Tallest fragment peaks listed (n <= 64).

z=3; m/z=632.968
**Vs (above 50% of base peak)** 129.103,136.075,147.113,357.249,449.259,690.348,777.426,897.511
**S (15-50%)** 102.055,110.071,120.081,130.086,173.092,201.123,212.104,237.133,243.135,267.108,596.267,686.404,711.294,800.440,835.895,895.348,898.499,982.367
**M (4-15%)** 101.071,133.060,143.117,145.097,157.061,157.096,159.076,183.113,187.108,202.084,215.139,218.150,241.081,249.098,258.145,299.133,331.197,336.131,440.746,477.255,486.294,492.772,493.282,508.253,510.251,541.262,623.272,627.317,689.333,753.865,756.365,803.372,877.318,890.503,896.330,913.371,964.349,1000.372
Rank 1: EHSLEDN[Deamidated]SSPNSLEPLK
Probability correct: 99%
Chemical formula: C79H125N21O33 | Monoisotopic mass: 1895.8749 Da | Explained intensity: 61% | Bond coverage: 10 of 16 | Protein: Synaptotagmin-like protein 2 (SYTL2, Q9HCH5) | Observed mass: 1895.882 Da
Explained peaks: y1 147.113; y3 357.249; y4 486.294; y6 686.404; y7 800.440; y8 897.511; y8++ 449.259; y9++ 492.772; b2 267.108; b5 596.267; b6 711.294; b8 913.371; b9 1000.372; y1-H2O 129.103; y1-NH3 130.086; y8-NH3++ 440.746; b2-H2O 249.098; b3-H2O 336.131; b8-H2O 895.348; b8-NH3 896.330; b9-H2O 982.367; a1 102.055; SL-H2O internal 183.113; SL internal 201.123; NS internal 202.084; PN internal 212.104; LE-CO internal 215.139; LE internal 243.135; SPN internal 299.133; PNSLE internal 541.262; imm H 110.071

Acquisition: Organism of origin: Homo sapiens. Conditions of this sample: material: colorectal tissue, microdissected cells (FFPE); clinical group: normal mucosa. Digest: trypsin. The data were collected using HCD fragmentation.